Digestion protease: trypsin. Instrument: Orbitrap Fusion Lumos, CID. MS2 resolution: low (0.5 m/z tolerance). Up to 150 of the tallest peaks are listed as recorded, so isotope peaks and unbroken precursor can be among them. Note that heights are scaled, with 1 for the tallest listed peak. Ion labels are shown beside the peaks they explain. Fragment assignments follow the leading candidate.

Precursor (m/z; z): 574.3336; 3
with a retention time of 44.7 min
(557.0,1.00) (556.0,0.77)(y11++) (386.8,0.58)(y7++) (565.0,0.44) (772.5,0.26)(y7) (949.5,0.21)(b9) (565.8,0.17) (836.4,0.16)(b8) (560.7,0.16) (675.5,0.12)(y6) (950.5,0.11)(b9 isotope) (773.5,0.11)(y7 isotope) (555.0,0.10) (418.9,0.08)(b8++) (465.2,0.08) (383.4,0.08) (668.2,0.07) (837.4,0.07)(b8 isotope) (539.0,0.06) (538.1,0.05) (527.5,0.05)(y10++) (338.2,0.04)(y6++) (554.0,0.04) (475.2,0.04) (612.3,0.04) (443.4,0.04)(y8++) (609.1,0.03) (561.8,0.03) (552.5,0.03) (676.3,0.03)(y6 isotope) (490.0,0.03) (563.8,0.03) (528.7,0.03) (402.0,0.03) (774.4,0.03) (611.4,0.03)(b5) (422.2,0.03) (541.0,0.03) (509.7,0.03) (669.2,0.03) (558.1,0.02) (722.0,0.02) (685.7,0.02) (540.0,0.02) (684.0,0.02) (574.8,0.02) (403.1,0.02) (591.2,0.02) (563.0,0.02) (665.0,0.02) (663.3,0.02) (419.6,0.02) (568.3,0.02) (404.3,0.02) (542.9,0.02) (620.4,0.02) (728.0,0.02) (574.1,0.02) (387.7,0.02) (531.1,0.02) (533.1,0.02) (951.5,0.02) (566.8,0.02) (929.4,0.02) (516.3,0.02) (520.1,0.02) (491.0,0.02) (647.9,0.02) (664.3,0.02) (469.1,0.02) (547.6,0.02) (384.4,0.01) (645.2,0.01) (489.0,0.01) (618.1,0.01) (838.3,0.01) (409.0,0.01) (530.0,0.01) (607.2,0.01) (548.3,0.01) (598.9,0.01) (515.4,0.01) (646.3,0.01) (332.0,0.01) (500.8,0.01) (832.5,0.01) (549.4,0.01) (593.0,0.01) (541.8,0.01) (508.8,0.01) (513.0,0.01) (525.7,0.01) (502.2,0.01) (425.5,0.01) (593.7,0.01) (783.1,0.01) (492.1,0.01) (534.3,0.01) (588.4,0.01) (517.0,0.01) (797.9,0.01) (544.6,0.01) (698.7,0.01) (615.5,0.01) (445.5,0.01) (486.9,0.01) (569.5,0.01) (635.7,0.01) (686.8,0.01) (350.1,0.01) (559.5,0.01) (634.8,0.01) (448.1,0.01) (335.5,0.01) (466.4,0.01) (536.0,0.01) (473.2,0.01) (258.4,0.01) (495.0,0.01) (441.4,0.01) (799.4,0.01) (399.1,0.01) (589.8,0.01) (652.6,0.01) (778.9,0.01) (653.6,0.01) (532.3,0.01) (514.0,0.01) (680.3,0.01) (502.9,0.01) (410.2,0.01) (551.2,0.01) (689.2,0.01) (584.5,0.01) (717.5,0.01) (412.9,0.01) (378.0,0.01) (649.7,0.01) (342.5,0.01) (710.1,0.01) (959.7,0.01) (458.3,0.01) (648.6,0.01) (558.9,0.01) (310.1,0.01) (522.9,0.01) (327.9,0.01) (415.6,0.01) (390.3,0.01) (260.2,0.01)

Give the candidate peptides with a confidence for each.
  (+42.01)-ARDLIGPALPPGFKAR | 99%

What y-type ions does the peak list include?
y6, y7, y8, y10 and y11.

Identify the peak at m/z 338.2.
The peak at m/z 338.2 comes from y6++, that is, the last 6 residues (PGFKAR), charge 2+.

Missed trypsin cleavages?
The count is 2, after R2 and K14.